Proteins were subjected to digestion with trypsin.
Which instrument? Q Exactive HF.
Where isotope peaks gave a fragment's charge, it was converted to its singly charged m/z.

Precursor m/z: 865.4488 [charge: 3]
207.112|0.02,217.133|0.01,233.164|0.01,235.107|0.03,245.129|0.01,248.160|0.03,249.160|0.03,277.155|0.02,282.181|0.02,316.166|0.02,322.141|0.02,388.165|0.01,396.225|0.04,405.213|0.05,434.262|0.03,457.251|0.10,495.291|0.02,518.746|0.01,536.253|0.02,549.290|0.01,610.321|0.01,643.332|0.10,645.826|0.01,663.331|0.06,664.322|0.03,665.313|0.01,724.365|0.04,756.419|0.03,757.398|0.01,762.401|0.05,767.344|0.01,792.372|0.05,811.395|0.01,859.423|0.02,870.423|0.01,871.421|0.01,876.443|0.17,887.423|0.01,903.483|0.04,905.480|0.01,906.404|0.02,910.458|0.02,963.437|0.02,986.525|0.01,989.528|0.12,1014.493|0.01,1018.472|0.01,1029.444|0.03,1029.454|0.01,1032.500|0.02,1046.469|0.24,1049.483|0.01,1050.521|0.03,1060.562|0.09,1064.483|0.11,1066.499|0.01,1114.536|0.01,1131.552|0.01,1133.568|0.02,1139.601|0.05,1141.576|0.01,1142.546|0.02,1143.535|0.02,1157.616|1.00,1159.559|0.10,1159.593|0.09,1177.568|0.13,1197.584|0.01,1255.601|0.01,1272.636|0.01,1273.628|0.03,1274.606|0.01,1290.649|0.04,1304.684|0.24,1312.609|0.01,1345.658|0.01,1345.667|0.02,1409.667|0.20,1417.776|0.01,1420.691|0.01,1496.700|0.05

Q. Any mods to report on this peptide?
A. No modification to report.

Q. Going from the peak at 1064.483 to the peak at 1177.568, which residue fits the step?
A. A gap of 113.085 fits leucine or isoleucine (L/I), residue mass 113.084.

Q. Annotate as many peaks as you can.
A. y2 +TK at 248.160, y4 +SV at 434.262, y5 +D at 549.290, y6 +N at 663.331, y7 +V at 762.401, y8 +N at 876.443, y9 +I at 989.528, y10 +A at 1060.562, y11 +P at 1157.616, y12 +F at 1304.684, y13 +L at 1417.776, y21(2+) at 1159.593, b2 +LY at 277.155, b3 +Q at 405.213, b4 +M at 536.253, b6 +QQ at 792.372, b8 +NG at 963.437, b9 +T at 1064.483, b10 +L at 1177.568, b11 +L at 1290.649, y8-NH3 at 859.423, y11-H2O at 1139.601, b9-H2O at 1046.469, b10-H2O at 1159.559, b11-H2O at 1272.636, b11-NH3 at 1273.628, b12-NH3 at 1420.691, a2 at 249.160, FP-CO internal at 217.133, FP internal at 245.129, PAI internal at 282.181, FPA internal at 316.166, QMQ internal at 388.165, PAIN internal at 396.225, PAINV internal at 495.291

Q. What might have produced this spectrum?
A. LYQMQQNGTLLFPAINVNDSVTK
Conf.: 0.99

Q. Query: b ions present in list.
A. b2, b3, b4, b6, b8, b9, b10 and b11.

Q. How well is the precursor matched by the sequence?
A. A theoretical m/z of 865.4476 puts the error at +1.4 ppm.

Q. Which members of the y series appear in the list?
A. y2, y4, y5, y6, y7, y8, y9, y10, y11, y12, y13 and y21.